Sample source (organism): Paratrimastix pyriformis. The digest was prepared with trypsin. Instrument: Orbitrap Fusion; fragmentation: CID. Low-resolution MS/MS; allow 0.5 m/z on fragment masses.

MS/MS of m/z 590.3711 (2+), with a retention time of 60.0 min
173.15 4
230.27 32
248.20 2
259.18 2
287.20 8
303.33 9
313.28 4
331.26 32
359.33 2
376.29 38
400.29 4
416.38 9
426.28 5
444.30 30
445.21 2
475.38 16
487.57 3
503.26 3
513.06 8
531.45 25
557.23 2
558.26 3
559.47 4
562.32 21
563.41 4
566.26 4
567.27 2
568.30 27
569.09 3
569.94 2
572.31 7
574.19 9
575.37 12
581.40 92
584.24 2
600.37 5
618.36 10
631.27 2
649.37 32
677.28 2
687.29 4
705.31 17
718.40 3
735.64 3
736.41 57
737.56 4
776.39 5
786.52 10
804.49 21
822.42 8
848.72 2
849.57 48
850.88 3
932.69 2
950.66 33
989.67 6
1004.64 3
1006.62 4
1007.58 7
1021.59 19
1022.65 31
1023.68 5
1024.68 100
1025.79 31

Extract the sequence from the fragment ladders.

The precursor sits at m/z 590.3711 with charge 2+, so the neutral mass is 1178.728 Da.

y series | from C-terminus | start H2O + H+ (19.018):
y1 376.29: +357.27 = K(+229.16)
y2 475.38: +99.09 = V
y3 562.32: +86.94 = S
y4 649.37: +87.05 = S
y5 736.41: +87.04 = S
y6 849.57: +113.16 = L/I
From the final y ion to the full peptide (MH+): 330.16 = T with the terminal +229.16

Reading from the N-terminal end, the b series starts at a proton (1.007):
b1 331.26: +330.25 = T with the terminal +229.16
b2 444.30: +113.04 = L/I
b3 531.45: +87.15 = S
b4 618.36: +86.91 = S
b5 705.31: +86.95 = S
b6 804.49: +99.18 = V
Mass difference, last b ion to MH+ minus H2O: 357.23 = K(+229.16)

Match = [+229.1629]-TLSSSVK[+229.1629], mass (calc.) = 1178.728 Da. Telling L from I takes more than these masses.

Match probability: 99%
What each peak is:
303.33	a(1)
331.26	b(1)
359.33	y(1)-NH3
376.29	y(1)
416.38	a(2) or y(6)-H2O++
426.28	b(2)-H2O
444.30	b(2)
445.21	b(2) iso1
475.38	y(2)
503.26	a(3)
531.45	b(3)
562.32	y(3)
563.41	y(3) iso1
581.40	p-H2O++
600.37	b(4)-H2O
618.36	b(4)
649.37	y(4)
705.31	b(5)
718.40	y(5)-H2O
736.41	y(5)
737.56	y(5) iso1
786.52	b(6)-H2O
804.49	b(6)
849.57	y(6)